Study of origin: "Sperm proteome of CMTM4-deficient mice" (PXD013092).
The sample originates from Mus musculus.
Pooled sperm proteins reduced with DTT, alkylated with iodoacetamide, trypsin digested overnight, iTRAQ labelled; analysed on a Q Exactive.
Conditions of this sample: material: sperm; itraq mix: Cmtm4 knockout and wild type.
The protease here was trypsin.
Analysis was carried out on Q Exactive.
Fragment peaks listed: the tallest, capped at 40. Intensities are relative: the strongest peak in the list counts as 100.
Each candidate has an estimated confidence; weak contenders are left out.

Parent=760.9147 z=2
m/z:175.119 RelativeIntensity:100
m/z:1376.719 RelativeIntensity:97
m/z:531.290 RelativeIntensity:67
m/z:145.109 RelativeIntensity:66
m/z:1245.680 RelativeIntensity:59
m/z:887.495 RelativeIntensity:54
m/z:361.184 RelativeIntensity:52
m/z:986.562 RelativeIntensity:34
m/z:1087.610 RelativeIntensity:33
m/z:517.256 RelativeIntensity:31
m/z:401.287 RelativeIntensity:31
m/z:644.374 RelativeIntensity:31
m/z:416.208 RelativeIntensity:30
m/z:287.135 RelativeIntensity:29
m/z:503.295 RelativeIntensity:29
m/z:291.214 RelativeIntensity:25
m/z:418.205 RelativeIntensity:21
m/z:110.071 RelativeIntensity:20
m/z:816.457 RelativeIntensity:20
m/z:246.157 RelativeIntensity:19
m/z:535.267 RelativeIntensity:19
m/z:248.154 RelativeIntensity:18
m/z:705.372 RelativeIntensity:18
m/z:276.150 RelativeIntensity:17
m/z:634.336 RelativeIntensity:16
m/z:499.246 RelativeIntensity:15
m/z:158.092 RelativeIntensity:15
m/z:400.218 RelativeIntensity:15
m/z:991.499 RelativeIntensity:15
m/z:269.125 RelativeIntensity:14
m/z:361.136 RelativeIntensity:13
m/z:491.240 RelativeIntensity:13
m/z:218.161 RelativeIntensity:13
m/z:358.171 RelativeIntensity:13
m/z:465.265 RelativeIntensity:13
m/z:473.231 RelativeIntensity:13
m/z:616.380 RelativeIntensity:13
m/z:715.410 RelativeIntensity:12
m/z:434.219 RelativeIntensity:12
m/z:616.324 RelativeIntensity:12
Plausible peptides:
1) (+144.10)-MGTTVATNALLER - 99%
Mods: an iTRAQ 4-plex tag on the N-terminus
Monoisotopic mass: 1519.8150 Da
Mass error: -0.1 ppm
Explained intensity: 56%
Cleavages seen: 8 of 12
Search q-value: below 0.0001
Neutral mass: 1519.815 Da
Peak annotations:
- 145.109: tag ion
- 158.092: y1-NH3
- 175.119: y1
- 248.154: a1
- 276.150: b1
- 287.135: y2-NH3
- 358.171: internal-ATNA
- 400.218: y3-NH3
- 416.208: b3-H2O
- 434.219: b3
- 517.256: b4-H2O
- 535.267: b4
- 616.324: b5-H2O
- 634.336: b5
- 705.372: b6
- 715.410: y6
- 816.457: y7
- 887.495: y8
- 986.562: y9
- 991.499: b9
- 1087.610: y10
- 1245.680: y12